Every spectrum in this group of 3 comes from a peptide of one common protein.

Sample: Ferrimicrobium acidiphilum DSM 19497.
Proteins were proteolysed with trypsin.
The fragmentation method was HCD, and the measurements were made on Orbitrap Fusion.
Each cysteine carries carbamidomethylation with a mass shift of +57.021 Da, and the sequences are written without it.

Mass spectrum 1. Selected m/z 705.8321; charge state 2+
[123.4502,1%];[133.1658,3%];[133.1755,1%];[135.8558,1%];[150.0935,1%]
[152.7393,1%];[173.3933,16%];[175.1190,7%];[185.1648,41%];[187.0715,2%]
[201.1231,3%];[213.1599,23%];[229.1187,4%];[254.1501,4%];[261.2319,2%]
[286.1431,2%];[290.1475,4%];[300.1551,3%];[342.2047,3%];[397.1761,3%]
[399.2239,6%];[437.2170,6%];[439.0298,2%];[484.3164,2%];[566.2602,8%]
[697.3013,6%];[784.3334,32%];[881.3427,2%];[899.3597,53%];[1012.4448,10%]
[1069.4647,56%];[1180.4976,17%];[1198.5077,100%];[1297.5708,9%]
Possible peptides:
#1 IVQ(deam)GIDSMEFDR, probability 0.99
Labelled peaks: 175.12 y1; 185.16 a2; 187.07 Q(deam)G internal; 201.12 VQ(deam)-28 internal; 213.16 b2; 229.12 VQ(deam) internal; 286.14 VQ(deam)G internal; 290.15 y2; 300.16 Q(deam)GI internal; 342.20 b3; 399.22 b4; 437.22 y3; 566.26 y4; 697.30 y5; 784.33 y6; 881.34 y7-18; 899.36 y7; 1012.44 y8; 1069.46 y9; 1180.50 y10-18; 1198.51 y10; 1297.57 y11

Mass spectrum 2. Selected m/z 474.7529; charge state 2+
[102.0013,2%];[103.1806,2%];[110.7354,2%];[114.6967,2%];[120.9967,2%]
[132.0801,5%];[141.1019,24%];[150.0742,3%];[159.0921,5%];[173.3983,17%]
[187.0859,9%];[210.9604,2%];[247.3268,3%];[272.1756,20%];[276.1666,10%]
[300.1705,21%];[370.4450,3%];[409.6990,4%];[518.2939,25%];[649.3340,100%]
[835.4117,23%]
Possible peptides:
#1 LWMLQ(deam)TR, probability 0.98
Labelled peaks: 159.09 imm. W; 272.18 a2; 276.17 y2; 300.17 b2; 409.70 y6-17^2; 518.29 y4; 649.33 y5; 835.41 y6

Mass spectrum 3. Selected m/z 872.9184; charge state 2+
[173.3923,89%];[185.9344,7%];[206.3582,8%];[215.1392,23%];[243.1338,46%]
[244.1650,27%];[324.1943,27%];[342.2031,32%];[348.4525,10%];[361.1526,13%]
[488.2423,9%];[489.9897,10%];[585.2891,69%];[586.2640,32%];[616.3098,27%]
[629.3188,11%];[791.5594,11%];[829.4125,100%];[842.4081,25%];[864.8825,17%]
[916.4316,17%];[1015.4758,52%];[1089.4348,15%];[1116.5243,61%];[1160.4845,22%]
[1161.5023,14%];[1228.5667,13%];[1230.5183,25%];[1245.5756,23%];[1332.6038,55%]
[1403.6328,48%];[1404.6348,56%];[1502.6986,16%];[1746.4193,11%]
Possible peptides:
#1 ELVASETGQ(deam)PFPQ(deam)DPK, probability 0.98
Labelled peaks: 215.14 a2; 243.13 b2; 244.17 y2; 324.19 b3-18; 342.20 b3; 488.24 y4; 585.29 y5; 629.32 b6; 829.41 y7; 916.43 b9; 1015.48 y9; 1116.52 y10; 1245.58 y11; 1332.60 y12; 1403.63 y13; 1404.63 y13 13C; 1502.70 y14

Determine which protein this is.
Pyruvate, phosphate dikinase (ppdK, A0A0D8FS54).

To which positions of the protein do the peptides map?
IVQGIDSMEFDR (145-156), ELVASETGQPFPQDPK (187-202), LWMLQTR (332-338).

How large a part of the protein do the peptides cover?
The coverage comes to 35 of 873 residues, or 4%.